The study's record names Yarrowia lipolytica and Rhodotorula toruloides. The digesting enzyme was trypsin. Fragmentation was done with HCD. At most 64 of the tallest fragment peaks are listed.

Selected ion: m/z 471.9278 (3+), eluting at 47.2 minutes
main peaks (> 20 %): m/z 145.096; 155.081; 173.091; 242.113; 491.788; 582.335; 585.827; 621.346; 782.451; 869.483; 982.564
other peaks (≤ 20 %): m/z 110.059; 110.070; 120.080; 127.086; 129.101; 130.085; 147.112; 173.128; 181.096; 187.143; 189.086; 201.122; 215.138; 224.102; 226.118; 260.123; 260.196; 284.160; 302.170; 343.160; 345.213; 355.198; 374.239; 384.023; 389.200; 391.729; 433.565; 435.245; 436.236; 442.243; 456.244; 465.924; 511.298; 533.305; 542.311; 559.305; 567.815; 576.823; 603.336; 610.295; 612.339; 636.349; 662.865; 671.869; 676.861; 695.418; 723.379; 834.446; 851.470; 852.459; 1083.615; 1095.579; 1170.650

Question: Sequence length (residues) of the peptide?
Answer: Its length is 14 residues.

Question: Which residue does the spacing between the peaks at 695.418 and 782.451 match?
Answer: A gap of 87.033 fits serine (S), residue mass 87.032.

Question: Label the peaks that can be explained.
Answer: {"147.112": "y1 +K", "260.196": "y2 +L", "374.239": "y3 +N", "511.298": "y4 +H", "582.335": "y5 +A", "695.418": "y6 +L", "782.451": "y7 +S", "391.729": "y7++", "869.483": "y8 +S", "435.245": "y8++", "982.564": "y9 +I", "491.788": "y9++", "1083.615": "y10 +T", "542.311": "y10++", "1170.650": "y11 +S", "585.827": "y11++", "621.346": "y12++ +A", "671.869": "y13++ +T", "173.091": "b2 +AT", "129.101": "y1-H2O", "130.085": "y1-NH3", "851.470": "y8-H2O", "852.459": "y8-NH3", "533.305": "y10-H2O++", "576.823": "y11-H2O++", "612.339": "y12-H2O++", "662.865": "y13-H2O++", "155.081": "b2-H2O", "226.118": "b3-H2O", "145.096": "a2", "465.924": "precursor-H2O+++", "173.128": "int. IS-CO", "187.143": "int. TI-CO", "189.086": "int. ST", "201.122": "int. IS", "215.138": "int. TI", "242.113": "int. TAS-H2O", "260.123": "int. TAS", "284.160": "int. STI-H2O", "302.170": "int. STI", "389.200": "int. STIS", "110.070": "H immonium"}

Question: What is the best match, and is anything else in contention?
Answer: ATASTISSLAHNLK (0.99)

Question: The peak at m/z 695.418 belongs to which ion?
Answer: The peak at m/z 695.418 is the ion y6, which here means the last 6 residues (LAHNLK), charge 1+.

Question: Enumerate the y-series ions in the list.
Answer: y1, y2, y3, y4, y5, y6, y7, y8, y9, y10, y11, y12 and y13.